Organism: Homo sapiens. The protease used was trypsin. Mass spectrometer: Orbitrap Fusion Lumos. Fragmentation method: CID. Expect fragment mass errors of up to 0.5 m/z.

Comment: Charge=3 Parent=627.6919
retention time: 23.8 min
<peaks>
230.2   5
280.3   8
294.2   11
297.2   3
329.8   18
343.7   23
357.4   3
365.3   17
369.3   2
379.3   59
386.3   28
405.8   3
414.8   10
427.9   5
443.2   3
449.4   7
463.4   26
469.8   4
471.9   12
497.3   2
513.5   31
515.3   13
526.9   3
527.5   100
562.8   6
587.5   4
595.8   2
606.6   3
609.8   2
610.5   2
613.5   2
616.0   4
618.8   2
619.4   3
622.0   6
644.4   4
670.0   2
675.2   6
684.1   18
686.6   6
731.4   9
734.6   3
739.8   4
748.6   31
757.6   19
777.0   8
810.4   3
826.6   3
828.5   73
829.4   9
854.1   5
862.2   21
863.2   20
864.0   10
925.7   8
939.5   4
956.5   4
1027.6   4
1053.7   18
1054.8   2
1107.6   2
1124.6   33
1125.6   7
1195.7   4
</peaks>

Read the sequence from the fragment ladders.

With m/z 627.6919 and charge 3+, the precursor has a neutral mass of 1880.054 Da.

The y ions, taken from the C-terminus, build up from water plus a proton (19.018):
y? 386.3: +367.3 = residues left unassigned
y? 515.3: +129.0 = E
y? 644.4: +129.1 = E
y? 731.4: +87.0 = S
y? 828.5: +97.1 = P
y? 956.5: +128.0 = Q
y? 1027.6: +71.1 = A
y? 1124.6: +97.0 = P
y? 1195.7: +71.1 = A
Between the last y ion and the whole peptide (MH+): 685.4 = possibly K(+229.16) + V, after taking off the terminal +229.16

b series, read from the N-terminus, beginning at a proton (1.007):
b1 587.5: +586.5 = K(+229.16) with the terminal +229.16
b2 686.6: +99.1 = V
b3 757.6: +71.0 = A
b5 925.7: +168.1 = possibly A + P
b6 1053.7: +128.0 = Q

Sequence with mass gaps: (+229.16)-K(+229.16)VAPAQPSEE{367.3}.

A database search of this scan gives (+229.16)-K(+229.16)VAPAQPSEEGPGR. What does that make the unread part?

- GPGR: calculated 367.197, observed 367.3
Total: 1880.052 Da calculated, 1880.054 Da from the precursor.

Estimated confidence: secure, 99%
Explained peaks: 527.5 b6(2+); 828.5 y8; 379.3 b3(2+); 1124.6 y11; 748.6 b10(2+); 386.3 y4; 463.4 b5(2+); 757.6 b3; 1053.7 b6; 684.1 b9(2+); 515.3 y5; 294.2 b1(2+); 414.8 y8(2+); 731.4 y7; 829.4 y8 isotope; 925.7 b5; 777.0 b11(2+); 1125.6 y11 isotope; 686.6 b2; 562.8 y11(2+); 427.9 b4(2+); 854.1 b13(2+); 1027.6 y10; 587.5 b1; 1195.7 y12; 939.5 y9-17; 956.5 y9; 644.4 y6; 469.8 y9-18(2+); 810.4 y8-18; 619.4 b8(2+); 369.3 y4-17; 1107.6 y11-17; 497.3 y5-18; 1054.8 b6 isotope